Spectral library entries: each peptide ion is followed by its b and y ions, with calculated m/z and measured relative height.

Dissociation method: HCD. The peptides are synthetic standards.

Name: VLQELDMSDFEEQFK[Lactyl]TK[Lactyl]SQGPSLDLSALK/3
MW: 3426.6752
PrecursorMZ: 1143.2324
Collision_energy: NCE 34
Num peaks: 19
147.113 328 y1
166.121 57 y3(2+)
213.160 172 b2
260.197 221 y2
331.234 193 y3
341.218 302 b3
418.266 211 y4
470.261 280 b4
531.350 284 y5
646.377 402 y6
698.372 241 b6
846.493 88 y8
943.546 476 y9
1000.567 999 y10
1031.471 117 b9
1128.626 152 y11
1215.658 668 y12
1415.774 258 y13
1516.822 180 y14

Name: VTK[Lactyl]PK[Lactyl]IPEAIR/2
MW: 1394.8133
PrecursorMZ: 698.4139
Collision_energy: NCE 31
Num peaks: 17
175.119 164 y1
201.123 274 b2
288.203 22 y2
359.240 41 y3
401.239 37 b3
488.283 6 y4
498.292 412 b4
498.298 412 y8(2+)
519.297 7 b8(2+)
585.336 279 y5
598.356 197 y9(2+)
648.880 5 y10(2+)
698.408 999 b5
698.420 999 y6
811.492 6 b6
898.536 18 y7
995.588 199 y8

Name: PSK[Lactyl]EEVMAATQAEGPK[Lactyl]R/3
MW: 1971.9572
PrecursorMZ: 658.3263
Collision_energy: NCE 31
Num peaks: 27
175.119 61 y1
185.092 6 b2
236.648 8 y3(2+)
265.158 3 y4(2+)
365.198 5 y6(2+)
375.235 3 y2
429.227 13 y7(2+)
437.205 19 b7(2+)
472.288 18 y3
472.723 26 b8(2+)
479.751 6 y8(2+)
508.242 4 b9(2+)
514.251 12 b4
529.309 60 y4
550.788 3 y10(2+)
558.766 5 b10(2+)
622.795 4 b11(2+)
643.293 18 b5
658.352 999 y5
729.389 57 y6
742.362 34 b6
857.448 16 y7
944.439 10 b8
958.495 22 y8
1015.477 12 b9
1029.532 7 y9
1100.569 1 y10

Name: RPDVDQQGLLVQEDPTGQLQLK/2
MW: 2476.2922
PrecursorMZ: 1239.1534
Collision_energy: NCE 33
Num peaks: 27
147.113 67 y1
254.161 239 b2
260.197 137 y2
369.188 281 b3
388.255 147 y3
468.257 62 b4
501.340 212 y4
583.283 546 b5
629.398 76 y5
686.420 185 y6
711.342 73 b6
787.467 47 y7
839.401 125 b7
884.520 999 y8
896.422 79 b8
999.547 97 y9
1009.506 189 b9
1045.529 39 b19(2+)
1122.590 264 b10
1221.659 494 b11
1256.648 100 y11
1349.717 173 b12
1355.717 74 y12
1478.760 184 b13
1593.787 876 b14
1791.887 53 b16
1976.967 39 b18

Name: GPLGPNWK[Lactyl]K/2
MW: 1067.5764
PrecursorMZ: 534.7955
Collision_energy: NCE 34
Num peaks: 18
147.113 101 y1
155.081 823 b2
268.166 102 b3
325.187 112 b4
347.229 234 y2
372.706 54 y5(2+)
401.216 24 y6(2+)
422.240 5 b5
457.758 9 y7(2+)
506.285 82 y8(2+)
533.308 160 y3
536.283 68 b6
647.351 70 y4
722.362 14 b7
744.404 424 y5
801.425 999 y6
914.509 416 y7
922.478 11 b8

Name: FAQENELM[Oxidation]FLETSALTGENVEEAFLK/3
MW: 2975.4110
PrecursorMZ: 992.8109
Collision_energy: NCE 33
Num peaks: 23
147.113 271 y1
219.113 122 b2
260.197 319 y2
347.171 167 b3
407.265 140 y3
475.253 95 y8(2+)
476.214 158 b4
478.302 338 y4
607.345 204 y5
719.299 192 b6
736.388 332 y6
832.384 163 b7
835.456 111 y7
949.499 242 y8
979.419 512 b8
1078.542 176 y9
1126.487 367 b9
1135.563 999 y10
1236.611 731 y11
1239.571 200 b10
1349.695 372 y12
1368.614 101 b11
1420.732 103 y13

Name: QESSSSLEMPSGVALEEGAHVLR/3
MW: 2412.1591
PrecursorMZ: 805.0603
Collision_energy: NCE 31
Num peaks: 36
175.119 304 y1
258.108 410 b2
262.669 16 y4(2+)
288.203 141 y2
345.140 41 b3
387.271 102 y3
391.219 40 y7(2+)
455.741 148 y8(2+)
519.205 77 b5
524.330 186 y4
547.801 139 y10(2+)
595.367 72 y5
597.336 50 y11(2+)
625.846 88 y12(2+)
652.389 333 y6
669.362 89 y13(2+)
717.889 999 y14(2+)
781.432 288 y7
783.409 347 y15(2+)
847.930 17 y16(2+)
848.363 50 b8
904.472 44 y17(2+)
910.474 405 y8
947.988 85 y18(2+)
979.404 102 b9
1023.558 379 y9
1063.489 13 b21(2+)
1094.595 625 y10
1143.057 14 y22(2+)
1163.489 5 b11
1193.664 119 y11
1250.685 128 y12
1337.717 143 y13
1434.770 362 y14
1565.810 37 y15
1694.853 5 y16

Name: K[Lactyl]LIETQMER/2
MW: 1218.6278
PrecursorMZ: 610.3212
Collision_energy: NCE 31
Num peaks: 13
175.119 380 y1
304.162 66 y2
314.207 458 b2
427.292 270 b3
435.202 88 y3
453.721 14 y7(2+)
556.334 11 b4
563.261 69 y4
664.308 239 y5
793.351 630 y6
906.435 999 y7
916.481 45 b7
1019.519 158 y8

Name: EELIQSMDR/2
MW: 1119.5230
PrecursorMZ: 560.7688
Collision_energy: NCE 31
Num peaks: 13
175.119 999 y1
254.613 11 y4(2+)
259.092 342 b2
290.146 345 y2
318.642 24 y5(2+)
372.177 179 b3
421.186 103 y3
485.261 25 b4
496.247 32 y8(2+)
508.218 442 y4
636.277 876 y5
749.361 410 y6
862.445 279 y7

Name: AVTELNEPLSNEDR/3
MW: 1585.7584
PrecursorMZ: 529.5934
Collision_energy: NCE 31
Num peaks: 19
171.113 185 b2
175.119 999 y1
210.098 8 y3(2+)
267.119 37 y4(2+)
290.146 117 y2
310.635 11 y5(2+)
401.203 60 b4
415.704 190 y7(2+)
419.188 85 y3
533.231 146 y4
620.263 417 y5
628.330 80 b6
658.310 119 y11(2+)
733.348 108 y6
757.373 68 b7
758.368 32 y13(2+)
830.400 302 y7
959.443 52 y8
1073.486 40 y9

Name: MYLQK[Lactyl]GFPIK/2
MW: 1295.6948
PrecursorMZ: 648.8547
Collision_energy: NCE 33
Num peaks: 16
147.113 510 y1
260.197 123 y2
295.111 751 b2
357.250 999 y3
408.195 142 b3
445.261 40 y7(2+)
501.803 67 y8(2+)
504.318 190 y4
536.254 23 b4
561.340 459 y5
761.456 613 y6
793.391 42 b6
889.514 406 y7
940.460 25 b7
1002.598 802 y8
1165.662 229 y9

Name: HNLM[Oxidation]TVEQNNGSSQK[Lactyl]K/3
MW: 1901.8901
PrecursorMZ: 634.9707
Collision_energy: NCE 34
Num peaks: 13
147.113 222 y1
252.109 496 b2
256.618 279 b4(2+)
347.229 411 y2
365.193 260 b3
512.229 517 b4
562.320 371 y4
613.276 385 b5
649.352 304 y5
706.373 999 y6
712.345 477 b6
820.416 238 y7
841.387 276 b7

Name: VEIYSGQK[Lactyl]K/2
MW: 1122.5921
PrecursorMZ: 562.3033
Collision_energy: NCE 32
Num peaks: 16
147.113 264 y1
229.118 999 b2
342.202 134 b3
347.229 206 y2
391.706 8 y6(2+)
448.248 11 y7(2+)
475.287 46 y3
489.251 4 b8(2+)
532.309 214 y4
619.341 480 y5
649.319 11 b6
777.378 10 b7
782.404 528 y6
895.488 658 y7
977.494 11 b8
1024.531 102 y8

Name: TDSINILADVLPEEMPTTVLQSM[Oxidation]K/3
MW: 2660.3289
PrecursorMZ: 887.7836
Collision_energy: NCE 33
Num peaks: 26
147.113 194 y1
217.082 113 b2
294.148 59 y2
304.114 106 b3
381.180 195 y3
417.198 60 b4
509.239 113 y4
510.773 158 y9(2+)
531.241 125 b5
622.323 231 y5
644.325 294 b6
721.391 124 y6
753.863 104 y13(2+)
757.409 175 b7
810.405 56 y14(2+)
822.439 129 y7
828.446 121 b8
923.487 142 y8
943.473 212 b9
1020.539 999 y9
1042.542 301 b10
1151.580 138 y10
1155.626 73 b11
1280.622 117 y11
1409.665 65 y12
1506.718 318 y13